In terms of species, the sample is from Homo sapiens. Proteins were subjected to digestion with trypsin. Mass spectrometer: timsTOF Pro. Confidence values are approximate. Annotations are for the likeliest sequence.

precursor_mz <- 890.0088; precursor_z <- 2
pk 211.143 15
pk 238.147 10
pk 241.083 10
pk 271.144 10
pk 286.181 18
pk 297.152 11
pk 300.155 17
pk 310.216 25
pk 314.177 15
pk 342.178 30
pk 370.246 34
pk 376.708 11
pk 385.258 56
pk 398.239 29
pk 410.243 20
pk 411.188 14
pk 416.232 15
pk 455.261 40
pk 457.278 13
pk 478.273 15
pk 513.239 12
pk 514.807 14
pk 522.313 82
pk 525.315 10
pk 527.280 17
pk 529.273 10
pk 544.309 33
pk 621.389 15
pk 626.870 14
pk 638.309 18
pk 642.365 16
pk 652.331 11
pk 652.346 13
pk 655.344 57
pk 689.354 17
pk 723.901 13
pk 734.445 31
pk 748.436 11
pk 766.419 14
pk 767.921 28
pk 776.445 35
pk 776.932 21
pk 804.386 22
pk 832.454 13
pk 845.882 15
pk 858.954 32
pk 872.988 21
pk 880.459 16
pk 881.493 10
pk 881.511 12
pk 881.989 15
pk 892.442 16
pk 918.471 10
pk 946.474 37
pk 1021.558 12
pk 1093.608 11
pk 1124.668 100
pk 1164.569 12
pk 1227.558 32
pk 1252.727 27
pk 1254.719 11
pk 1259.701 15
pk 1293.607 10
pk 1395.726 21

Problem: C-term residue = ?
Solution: Arginine (R)

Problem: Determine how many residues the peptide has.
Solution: Residues: 16.

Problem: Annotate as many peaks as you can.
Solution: 385.26 = y3 | 522.31 = y4 | 621.39 = y5 | 1124.67 = y10 | 1252.73 = y11 | 626.87 = y11^2 | 776.45 = y14^2 | 398.24 = b4 | 527.28 = b5 | 655.34 = b6 | 946.47 = b9 | 767.92 = y14-17^2 | 638.31 = b6-17 | 689.35 = b13-17^2 | 370.25 = a4 | 881.49 = p-17^2 | 300.16 = int(GLE) | 881.99 = p-17^2+i

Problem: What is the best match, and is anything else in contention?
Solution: {"VQGLEQPHGLVVHPLR": 0.99}